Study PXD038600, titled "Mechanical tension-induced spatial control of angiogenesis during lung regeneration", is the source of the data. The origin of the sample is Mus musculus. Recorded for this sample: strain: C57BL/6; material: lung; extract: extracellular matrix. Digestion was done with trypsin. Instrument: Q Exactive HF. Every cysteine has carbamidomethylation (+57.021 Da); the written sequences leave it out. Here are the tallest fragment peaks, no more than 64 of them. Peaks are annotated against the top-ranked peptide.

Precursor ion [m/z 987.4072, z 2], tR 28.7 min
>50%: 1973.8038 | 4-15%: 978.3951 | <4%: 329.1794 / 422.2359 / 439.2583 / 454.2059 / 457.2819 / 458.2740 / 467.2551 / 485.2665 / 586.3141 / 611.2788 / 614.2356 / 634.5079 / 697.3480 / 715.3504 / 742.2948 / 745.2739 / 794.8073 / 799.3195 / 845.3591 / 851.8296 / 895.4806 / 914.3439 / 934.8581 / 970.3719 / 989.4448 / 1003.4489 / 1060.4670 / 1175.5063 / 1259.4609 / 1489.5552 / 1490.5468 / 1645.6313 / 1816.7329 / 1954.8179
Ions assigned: 454.2059 (y3), 614.2356 (y4), 742.2948 (y5), 799.3195 (y6), 914.3439 (y7), 1259.4609 (y10), 1489.5552 (y12), 745.2739 (y12(2+)), 794.8073 (y13(2+)), 1645.6313 (y14), 851.8296 (y15(2+)), 329.1794 (b4), 485.2665 (b6), 586.3141 (b7), 715.3504 (b8), 1003.4489 (b10), 1060.4670 (b11), 1175.5063 (b12), 467.2551 (b6-18), 697.3480 (b8-18), 978.3951 (precursor-18(2+)), 1973.8038 (precursor), 1490.5468 (y12 13C)
Best candidate: GTLGGVTECQGN[Deamidated]GQCFCK, 0.99
Chemical formula: C78H124N24O30S3; Monoisotopic mass: 1972.8077 Da; Bond coverage: 12 of 17; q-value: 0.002; Species: Mus musculus; Residues the ladder does not order: G1-L3, C9-Q10, F16-K18